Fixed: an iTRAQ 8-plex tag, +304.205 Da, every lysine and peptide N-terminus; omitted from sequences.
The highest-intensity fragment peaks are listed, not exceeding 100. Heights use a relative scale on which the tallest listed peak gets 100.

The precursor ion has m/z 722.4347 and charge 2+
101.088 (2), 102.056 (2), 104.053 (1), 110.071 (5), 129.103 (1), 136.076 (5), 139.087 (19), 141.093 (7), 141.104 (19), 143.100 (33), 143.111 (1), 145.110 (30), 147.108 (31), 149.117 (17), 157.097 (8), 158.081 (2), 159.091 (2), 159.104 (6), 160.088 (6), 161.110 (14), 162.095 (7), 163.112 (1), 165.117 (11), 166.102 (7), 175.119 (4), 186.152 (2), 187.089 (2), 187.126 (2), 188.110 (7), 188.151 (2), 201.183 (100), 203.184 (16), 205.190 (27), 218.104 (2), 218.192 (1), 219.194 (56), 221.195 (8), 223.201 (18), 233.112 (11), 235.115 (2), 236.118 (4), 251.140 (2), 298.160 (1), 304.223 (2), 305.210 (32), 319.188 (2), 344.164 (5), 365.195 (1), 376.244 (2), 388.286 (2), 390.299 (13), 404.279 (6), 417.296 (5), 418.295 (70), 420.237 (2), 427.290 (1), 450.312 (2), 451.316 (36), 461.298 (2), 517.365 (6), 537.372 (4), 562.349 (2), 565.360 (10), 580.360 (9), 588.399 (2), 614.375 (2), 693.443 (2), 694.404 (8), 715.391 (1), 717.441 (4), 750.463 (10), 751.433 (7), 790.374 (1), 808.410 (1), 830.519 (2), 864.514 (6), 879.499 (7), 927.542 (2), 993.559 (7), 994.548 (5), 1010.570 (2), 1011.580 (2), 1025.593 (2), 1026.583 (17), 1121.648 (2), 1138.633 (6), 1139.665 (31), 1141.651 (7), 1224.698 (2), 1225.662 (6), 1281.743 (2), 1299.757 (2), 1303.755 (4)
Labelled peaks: 451.32 is y1 +K, 580.36 is y2 +E, 693.44 is y3 +L, 750.46 is y4 +G, 879.50 is y5 +E, 1026.58 is y6 +F, 418.30 is b1 +I, 565.36 is b2 +F, 694.40 is b3 +E, 751.43 is b4 +G, 864.51 is b5 +L, 993.56 is b6 +E, 562.35 is y2-H2O, 390.30 is a1, 537.37 is a2, 102.06 is imm(E), 305.21 is cleaved tag
Proposed sequence: IFEGLEK
Confidence: very strong
Monoisotopic mass: 1442.8594 Da | Share of listed intensity explained: 28% | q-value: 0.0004 | Source protein: Microtubule-associated protein 1Aa (A0A3Q1ES06) | Position in protein: 506-512 | Order not shown by the fragments: none

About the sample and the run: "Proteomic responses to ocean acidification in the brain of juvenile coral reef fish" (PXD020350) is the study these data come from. The sample comes from Acanthochromis polyacanthus. Sample details: material: whole brain; time: juvenile, 5 weeks old; extract: protein, tryptic peptides, SCX fractionated; mixed channels: control and elevated CO2 (short-term, long-term, inter-generational) for sensitive and tolerant parental phenotypes. The enzyme used for digestion was trypsin. MS used: Q Exactive HF.